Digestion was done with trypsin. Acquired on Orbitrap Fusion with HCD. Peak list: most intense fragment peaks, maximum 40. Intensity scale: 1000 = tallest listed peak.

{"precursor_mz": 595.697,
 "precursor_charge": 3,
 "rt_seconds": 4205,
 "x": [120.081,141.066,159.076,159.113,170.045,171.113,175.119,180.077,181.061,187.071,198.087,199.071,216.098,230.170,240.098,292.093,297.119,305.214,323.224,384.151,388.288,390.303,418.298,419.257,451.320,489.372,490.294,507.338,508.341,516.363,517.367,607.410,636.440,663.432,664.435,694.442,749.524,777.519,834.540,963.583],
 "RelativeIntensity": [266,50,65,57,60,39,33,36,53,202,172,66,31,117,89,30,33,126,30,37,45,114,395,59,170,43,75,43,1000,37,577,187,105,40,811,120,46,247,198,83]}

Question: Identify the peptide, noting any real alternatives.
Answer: {"[+304.2071]-LVFLGEQSVGK[+304.2071]": "99%"}

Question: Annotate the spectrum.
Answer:
- 508.341: y2
- 664.435: b3
- 517.367: b2
- 418.298: b1
- 120.081: immonium F
- 777.519: b4
- 187.071: internal GE
- 834.540: b5
- 607.410: y3
- 198.087: internal QS-18
- 451.320: y1
- 305.214: tag ion
- 694.442: y4
- 390.303: a1
- 636.440: a3
- 963.583: b6
- 159.076: internal GE-28
- 749.524: a4
- 489.372: a2
- 171.113: internal LG
- 216.098: internal QS